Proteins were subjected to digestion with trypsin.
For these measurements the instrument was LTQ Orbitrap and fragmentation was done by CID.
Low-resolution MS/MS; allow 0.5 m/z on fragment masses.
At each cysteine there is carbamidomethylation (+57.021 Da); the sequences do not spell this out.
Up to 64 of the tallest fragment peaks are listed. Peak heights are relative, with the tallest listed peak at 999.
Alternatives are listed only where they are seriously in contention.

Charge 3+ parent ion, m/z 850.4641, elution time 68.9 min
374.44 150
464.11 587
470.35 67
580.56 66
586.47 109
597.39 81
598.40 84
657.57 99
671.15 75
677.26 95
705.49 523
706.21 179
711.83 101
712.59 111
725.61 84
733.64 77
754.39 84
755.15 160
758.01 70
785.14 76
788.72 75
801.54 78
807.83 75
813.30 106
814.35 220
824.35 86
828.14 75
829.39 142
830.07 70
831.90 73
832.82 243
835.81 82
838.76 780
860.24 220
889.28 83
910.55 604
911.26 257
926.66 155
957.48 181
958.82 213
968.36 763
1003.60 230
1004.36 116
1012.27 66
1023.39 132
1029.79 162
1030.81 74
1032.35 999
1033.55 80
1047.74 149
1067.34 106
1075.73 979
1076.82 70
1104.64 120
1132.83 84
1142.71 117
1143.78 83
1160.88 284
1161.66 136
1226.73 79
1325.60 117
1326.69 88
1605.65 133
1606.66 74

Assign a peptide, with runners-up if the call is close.
QTGLSGADTPLVGPTIDLRPGQTVR (confident, 99%)

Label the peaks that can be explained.
y8^2: 464.11
b5-NH3: 470.35
b7-H2O: 597.39
b7-NH3: 598.40
y6: 657.57
y12^2: 677.26
y13^2: 705.49
y14^2 or b16^2: 755.15
y24^3: 807.83
y7 or b9-H2O: 813.30
b9-NH3: 814.35
y16^2 or b18-H2O^2: 860.24
y17^2: 910.55
y8: 926.66
y18^2: 968.36
y19^2: 1003.60
y20^2: 1032.35
y21^2: 1075.73
y23^2: 1160.88

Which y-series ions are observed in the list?
y6, y8, y12, y13, y17, y18, y19, y20, y21, y23 and y24.

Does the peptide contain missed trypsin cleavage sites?
None were missed.